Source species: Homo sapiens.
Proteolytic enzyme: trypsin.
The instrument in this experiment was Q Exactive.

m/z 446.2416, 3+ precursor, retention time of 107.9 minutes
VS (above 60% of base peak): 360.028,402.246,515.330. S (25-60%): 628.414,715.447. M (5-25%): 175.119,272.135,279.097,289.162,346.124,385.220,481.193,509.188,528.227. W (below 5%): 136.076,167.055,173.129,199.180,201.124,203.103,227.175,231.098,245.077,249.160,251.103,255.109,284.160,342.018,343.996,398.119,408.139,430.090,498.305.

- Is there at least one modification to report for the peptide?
  No, none to report.

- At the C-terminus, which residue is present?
  Arginine, written R.

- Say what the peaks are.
  136.076 Imm-Y, 173.129 internal LS-CO, 175.119 y1+, 199.180 internal LI-CO, 201.124 internal LS, 203.103 a2+, 227.175 internal LI, 231.098 b2+, 245.077 internal ED, 251.103 internal DY-CO, 272.135 y2-NH3+, 279.097 internal DY, 289.162 y2+, 346.124 b3+, 385.220 y3-NH3+, 402.246 y3+, 408.139 internal EDY, 481.193 a4+, 498.305 y4-NH3+, 509.188 b4+, 515.330 y4+, 628.414 y5+, 715.447 y6+

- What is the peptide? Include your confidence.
    TEDYLSLILNR (0.99)

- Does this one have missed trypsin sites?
  Missed sites: 0.

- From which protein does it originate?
  Albumin (ALB, P02769, Bos taurus), residues 472 to 482.

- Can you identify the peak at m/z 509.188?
  The ion observed at m/z 509.188 is b4+. It represents the first 4 residues (TEDY), charge 1+.

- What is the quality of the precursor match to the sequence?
  The expected m/z is 446.2418, making the error -0.3 ppm.